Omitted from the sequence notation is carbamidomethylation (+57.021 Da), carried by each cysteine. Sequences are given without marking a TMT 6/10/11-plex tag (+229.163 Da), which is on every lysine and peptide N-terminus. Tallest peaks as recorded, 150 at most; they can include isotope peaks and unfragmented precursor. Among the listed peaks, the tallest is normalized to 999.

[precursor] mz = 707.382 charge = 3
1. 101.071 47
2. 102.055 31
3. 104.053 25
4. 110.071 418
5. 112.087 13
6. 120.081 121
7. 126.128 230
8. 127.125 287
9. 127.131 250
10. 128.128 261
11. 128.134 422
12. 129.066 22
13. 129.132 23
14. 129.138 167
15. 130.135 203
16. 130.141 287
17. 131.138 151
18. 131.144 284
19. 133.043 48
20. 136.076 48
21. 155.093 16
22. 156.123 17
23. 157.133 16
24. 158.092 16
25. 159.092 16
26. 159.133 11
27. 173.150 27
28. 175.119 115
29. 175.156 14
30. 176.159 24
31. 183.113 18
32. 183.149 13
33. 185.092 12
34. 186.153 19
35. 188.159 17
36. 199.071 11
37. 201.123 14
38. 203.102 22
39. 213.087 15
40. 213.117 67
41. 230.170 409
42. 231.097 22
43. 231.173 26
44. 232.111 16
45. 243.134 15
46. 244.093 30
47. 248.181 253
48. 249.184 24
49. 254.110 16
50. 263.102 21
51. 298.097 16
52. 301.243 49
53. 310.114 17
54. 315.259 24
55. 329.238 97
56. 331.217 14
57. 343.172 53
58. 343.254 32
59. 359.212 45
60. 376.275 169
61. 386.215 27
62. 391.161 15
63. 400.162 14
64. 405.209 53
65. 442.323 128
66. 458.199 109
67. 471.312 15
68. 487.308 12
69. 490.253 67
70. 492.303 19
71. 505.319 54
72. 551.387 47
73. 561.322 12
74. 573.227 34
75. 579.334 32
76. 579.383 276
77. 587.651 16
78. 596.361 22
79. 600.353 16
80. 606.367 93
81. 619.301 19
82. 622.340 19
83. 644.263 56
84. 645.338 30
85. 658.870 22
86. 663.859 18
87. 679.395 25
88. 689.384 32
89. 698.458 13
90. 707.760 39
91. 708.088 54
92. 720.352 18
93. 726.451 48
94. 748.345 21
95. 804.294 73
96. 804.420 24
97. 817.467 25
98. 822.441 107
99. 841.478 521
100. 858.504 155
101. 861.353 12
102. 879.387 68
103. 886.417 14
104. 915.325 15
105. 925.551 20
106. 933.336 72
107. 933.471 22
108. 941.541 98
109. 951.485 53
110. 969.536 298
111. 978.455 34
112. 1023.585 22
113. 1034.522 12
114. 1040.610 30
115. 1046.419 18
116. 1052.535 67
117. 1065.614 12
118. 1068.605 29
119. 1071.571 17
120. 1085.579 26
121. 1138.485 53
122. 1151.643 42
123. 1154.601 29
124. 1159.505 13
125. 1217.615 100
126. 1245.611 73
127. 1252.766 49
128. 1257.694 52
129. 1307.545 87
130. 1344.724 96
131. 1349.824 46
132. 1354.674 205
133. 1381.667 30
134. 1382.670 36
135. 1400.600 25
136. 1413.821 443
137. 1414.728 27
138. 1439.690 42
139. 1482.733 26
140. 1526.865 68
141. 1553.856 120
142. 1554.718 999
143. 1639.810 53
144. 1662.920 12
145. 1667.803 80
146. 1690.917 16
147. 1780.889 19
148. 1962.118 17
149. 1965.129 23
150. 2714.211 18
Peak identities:
376.275	y1
505.319	y2
606.367	y3
822.441	y5
951.485	y6
1052.535	y7
329.238	b1
442.323	b2
579.383	b3
726.451	b4
841.478	b5
969.536	b6
1068.605	b7
487.308	y2-H2O
933.471	y6-H2O
1034.522	y7-H2O
1151.643	b8-H2O
301.243	a1
551.387	a3
698.458	a4
941.541	a6
1040.610	a7
391.161	int FDQ
400.162	int HFD
101.071	immonium Q
102.055	immonium E
110.071	immonium H
120.081	immonium F
230.170	whole tag
126.128	reporter
127.125	reporter
127.131	reporter
128.128	reporter
128.134	reporter
129.132	reporter
129.138	reporter
130.135	reporter
130.141	reporter
131.138	reporter
131.144	reporter
231.173	whole tag iso1
Peptide matches: {"VLHFDQVTEN[Deamidated]TTEK": "95%"}
Modified residues: deamidation on N10
Calculated monoisotopic mass: 2119.1203 Da
Cleavages seen: 12 of 13
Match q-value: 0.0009
Observed mass: 2119.124 Da
Residues whose order the peaks leave open: N10-T11

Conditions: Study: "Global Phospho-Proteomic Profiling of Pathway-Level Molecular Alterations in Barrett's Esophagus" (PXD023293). The sample was prepared from Homo sapiens. Conditions of this sample: material: esophageal biopsy; multiplexed: Barrett's esophagus, paired adjacent normal and non-Barrett's control biopsies. Peptides were generated by digestion with trypsin. Instrument used: Q Exactive HF-X. Charge deconvolution was applied to those fragments whose charge was readable.